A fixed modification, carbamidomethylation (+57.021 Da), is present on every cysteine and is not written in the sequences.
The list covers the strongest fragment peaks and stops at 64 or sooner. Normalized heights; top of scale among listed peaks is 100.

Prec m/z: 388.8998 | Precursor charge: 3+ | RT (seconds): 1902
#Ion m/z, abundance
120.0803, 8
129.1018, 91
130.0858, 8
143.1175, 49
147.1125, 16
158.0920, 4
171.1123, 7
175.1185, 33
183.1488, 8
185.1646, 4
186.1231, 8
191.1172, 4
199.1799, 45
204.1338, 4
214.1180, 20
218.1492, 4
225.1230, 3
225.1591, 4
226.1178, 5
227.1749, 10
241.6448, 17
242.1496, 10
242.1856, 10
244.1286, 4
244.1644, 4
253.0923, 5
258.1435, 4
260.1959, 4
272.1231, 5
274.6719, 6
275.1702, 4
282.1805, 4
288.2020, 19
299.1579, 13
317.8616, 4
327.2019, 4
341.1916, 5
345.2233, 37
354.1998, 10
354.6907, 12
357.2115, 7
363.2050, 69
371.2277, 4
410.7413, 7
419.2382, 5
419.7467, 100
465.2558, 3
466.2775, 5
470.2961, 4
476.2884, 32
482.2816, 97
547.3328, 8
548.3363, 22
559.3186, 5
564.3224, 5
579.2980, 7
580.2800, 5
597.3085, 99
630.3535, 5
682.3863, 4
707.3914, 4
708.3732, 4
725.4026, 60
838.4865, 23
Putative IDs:
1. (carb)-GLILKDHGIR | 99%
Mods: carbamylation on the N-terminus
Calculated mass: 1163.6775 Da
Error: +0.1 ppm
Intensity explained: 75%
Cleavages seen: 8 of 9
Protein match: Plectin (PLEC, Q15149)
Taxon: Homo sapiens
Marked peaks: y1 175.1185, y2 288.2020, y3 345.2233, y4 482.2816, y4 2+ 241.6448, y5 597.3085, y5 2+ 299.1579, y6 725.4026, y6 2+ 363.2050, y7 838.4865, y7 2+ 419.7467, y8 2+ 476.2884, y8 3+ 317.8616, b2 214.1180, b3 327.2019, y1-NH3 158.0920, y4-NH3 465.2558, y5-H2O 579.2980, y5-NH3 580.2800, y6-H2O 707.3914, y6-NH3 708.3732, y6-H2O 2+ 354.1998, y6-NH3 2+ 354.6907, a2 186.1231, int(GI-CO) 143.1175, int(GI) 171.1123, int(LI-CO) 199.1799, int(LI) 227.1749, int(LK) 242.1856, int(KD) 244.1286, int(DH) 253.0923, int(LKD) 357.2115, int(ILKD) 470.2961

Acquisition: Derived from Homo sapiens. Sample details: clinical group: histologically normal; time: fetal; material: heart; extract: basic reversed-phase peptide fractionation; method: basic reversed-phase fractionation, LTQ Orbitrap Elite; fraction: 05. The digestion used trypsin. Fragmentation method: HCD.